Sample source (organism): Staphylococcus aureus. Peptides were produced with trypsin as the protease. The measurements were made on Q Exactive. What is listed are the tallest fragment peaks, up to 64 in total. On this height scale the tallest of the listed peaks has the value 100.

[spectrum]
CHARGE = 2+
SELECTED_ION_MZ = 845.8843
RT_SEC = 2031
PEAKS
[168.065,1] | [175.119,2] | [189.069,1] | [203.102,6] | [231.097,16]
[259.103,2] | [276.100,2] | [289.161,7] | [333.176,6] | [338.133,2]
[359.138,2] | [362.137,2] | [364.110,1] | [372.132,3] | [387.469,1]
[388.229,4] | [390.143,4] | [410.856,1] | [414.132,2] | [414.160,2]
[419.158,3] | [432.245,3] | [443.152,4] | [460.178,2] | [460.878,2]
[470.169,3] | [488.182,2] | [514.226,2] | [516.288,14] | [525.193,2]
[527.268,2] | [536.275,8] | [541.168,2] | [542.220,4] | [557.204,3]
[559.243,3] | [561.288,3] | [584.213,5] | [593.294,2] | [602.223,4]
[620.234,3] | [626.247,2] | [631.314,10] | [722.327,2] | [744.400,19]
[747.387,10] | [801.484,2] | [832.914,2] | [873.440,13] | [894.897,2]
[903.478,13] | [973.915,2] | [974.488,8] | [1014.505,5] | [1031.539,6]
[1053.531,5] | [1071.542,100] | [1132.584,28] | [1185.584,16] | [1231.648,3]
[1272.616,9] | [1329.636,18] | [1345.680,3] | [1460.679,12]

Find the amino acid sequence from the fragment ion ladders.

With a charge of 2+, the precursor at m/z 845.8843 amounts to 1689.754 Da as a neutral molecule.

Stepping through the y ions from the C-terminus, beginning from water plus a proton (19.018):
y1 175.119: +156.101 = R
y2 289.161: +114.042 = N
y3 388.229: +99.068 = V
y4 516.288: +128.059 = Q
y5 631.314: +115.026 = D
y6 744.400: +113.086 = L/I
y7 873.440: +129.040 = E
y8 974.488: +101.048 = T
y9 1071.542: +97.054 = P
y10 1185.584: +114.042 = N
y11 1272.616: +87.032 = S
y12 1329.636: +57.020 = G
y13 1460.679: +131.043 = M
Last y ion to MH+: 230.08 = a gap that may be E + T (this step gives no order)

b ladder (N-terminus first), start = proton (1.007):
b2 231.097: +230.090 = a gap that may be E + T, or M + V (this step gives no order)
b3 362.137: +131.040 = M
b4 419.158: +57.021 = G
b6 620.234: +201.076 = a gap that may be N + S (this step gives no order)

These singly charged ions give only part of the sequence: [230.090]MGSNPTELDQVNR. L is written for L/I.

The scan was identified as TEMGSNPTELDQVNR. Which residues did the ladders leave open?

230.090 = TE (calculated 230.090)
Peptide mass: 1689.763 Da (calculated).

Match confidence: 0.90
Interpreted peaks:
175.119  y1
289.161  y2
388.229  y3
516.288  y4
631.314  y5
744.400  y6
873.440  y7
974.488  y8
1071.542  y9
536.275  y9^2
1185.584  y10
593.294  y10^2
1272.616  y11
1329.636  y12
1460.679  y13
231.097  b2
362.137  b3
419.158  b4
620.234  b6
1053.531  y9-H2O
527.268  y9-H2O^2
722.327  y13-NH3^2
488.182  b5-H2O
602.223  b6-H2O
203.102  a2
189.069  int MG
259.103  int GSN
276.100  int MGS
390.143  int MGSN